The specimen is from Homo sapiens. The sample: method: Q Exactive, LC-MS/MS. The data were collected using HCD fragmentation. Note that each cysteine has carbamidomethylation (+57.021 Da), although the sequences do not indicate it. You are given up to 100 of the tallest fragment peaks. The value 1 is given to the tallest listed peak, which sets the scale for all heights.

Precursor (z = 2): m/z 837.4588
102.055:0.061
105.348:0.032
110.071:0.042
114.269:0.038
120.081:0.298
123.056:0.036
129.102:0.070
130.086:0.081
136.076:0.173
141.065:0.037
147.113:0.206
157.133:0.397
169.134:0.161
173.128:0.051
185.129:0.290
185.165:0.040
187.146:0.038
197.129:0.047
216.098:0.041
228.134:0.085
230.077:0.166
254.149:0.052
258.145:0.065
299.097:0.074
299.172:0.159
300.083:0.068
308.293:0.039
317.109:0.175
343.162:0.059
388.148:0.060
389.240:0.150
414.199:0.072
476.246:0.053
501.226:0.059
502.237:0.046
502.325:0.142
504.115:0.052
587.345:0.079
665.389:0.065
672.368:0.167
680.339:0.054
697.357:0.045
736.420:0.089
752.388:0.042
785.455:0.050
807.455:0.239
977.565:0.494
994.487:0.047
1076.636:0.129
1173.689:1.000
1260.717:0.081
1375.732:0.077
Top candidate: ALNDSPVGLAAYILEK
Posterior probability: 0.99
Mods: none | Elemental formula: C76H124N18O24 | Monoisotopic mass: 1672.9036 Da | Precursor mass error: -0.3 ppm | Bonds covered: 12 of 15 | Protein's organism: Homo sapiens | Measured neutral mass: 1672.903 Da
Peak assignments: 147.113 is y1 | 389.240 is y3 | 502.325 is y4 | 665.389 is y5 | 736.420 is y6 | 807.455 is y7 | 977.565 is y9 | 1076.636 is y10 | 1173.689 is y11 | 587.345 is y11++ | 1260.717 is y12 | 1375.732 is y13 | 185.129 is b2 | 299.172 is b3 | 414.199 is b4 | 501.226 is b5 | 697.357 is b7 | 129.102 is y1-H2O | 130.086 is y1-NH3 | 258.145 is y2-H2O | 157.133 is a2 | 169.134 is internal PV-CO | 197.129 is internal PV | 228.134 is internal LN | 230.077 is internal ND | 254.149 is internal PVG | 299.097 is internal NDS-H2O | 317.109 is internal NDS | 343.162 is internal LND | 102.055 is Imm-E | 136.076 is Imm-Y